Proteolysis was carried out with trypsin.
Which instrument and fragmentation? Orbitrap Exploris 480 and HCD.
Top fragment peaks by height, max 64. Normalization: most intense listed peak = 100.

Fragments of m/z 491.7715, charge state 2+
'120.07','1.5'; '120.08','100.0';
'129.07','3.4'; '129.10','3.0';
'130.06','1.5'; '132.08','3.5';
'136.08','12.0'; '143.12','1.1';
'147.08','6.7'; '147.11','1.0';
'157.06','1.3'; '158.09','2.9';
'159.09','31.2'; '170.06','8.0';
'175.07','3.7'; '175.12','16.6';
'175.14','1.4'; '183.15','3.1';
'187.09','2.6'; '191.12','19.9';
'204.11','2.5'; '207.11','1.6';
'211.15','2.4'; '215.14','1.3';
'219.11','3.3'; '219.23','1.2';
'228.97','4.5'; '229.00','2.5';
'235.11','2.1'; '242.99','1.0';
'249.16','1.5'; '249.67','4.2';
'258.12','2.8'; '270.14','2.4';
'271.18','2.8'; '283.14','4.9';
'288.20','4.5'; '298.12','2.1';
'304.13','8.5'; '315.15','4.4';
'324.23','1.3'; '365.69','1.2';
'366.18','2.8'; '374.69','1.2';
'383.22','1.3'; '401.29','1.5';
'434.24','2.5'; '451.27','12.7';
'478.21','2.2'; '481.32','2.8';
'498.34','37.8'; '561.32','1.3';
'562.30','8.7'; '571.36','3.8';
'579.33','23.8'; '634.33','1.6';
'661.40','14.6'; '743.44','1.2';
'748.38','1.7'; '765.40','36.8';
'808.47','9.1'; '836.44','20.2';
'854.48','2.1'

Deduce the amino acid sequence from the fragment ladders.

The 2+ precursor at m/z 491.7715 corresponds to a neutral mass of 981.528 Da.

Start at 19.018 (water plus a proton) and follow the y series from the C-terminus:
y1 175.12: +156.10 = R
y2 288.20: +113.08 = L/I
y3 401.29: +113.09 = L/I
y4 498.34: +97.05 = P
y5 661.40: +163.06 = Y
y6 808.47: +147.07 = F
Gap from the last y ion to MH+: 174.07 = tentatively S + S

Reading, N- to C-terminus: (174.07 Da)FYPLLR (unresolved stretches are given as masses). I and L are not distinguished.

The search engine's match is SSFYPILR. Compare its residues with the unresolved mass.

174.07 = SS (calculated 174.064)
The whole peptide comes to 981.528 Da, against 981.528 measured.

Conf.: very strong
Interpreted peaks:
175.12 → y1
288.20 → y2
401.29 → y3
498.34 → y4
249.67 → y4++
661.40 → y5
808.47 → y6
175.07 → b2
158.09 → y1-NH3
271.18 → y2-NH3
481.32 → y4-NH3
157.06 → b2-H2O
304.13 → b3-H2O
147.08 → a2
183.15 → int PI-CO
207.11 → int SF-CO
211.15 → int PI
235.11 → int SF
324.23 → int PIL
120.08 → Imm-F
136.08 → Imm-Y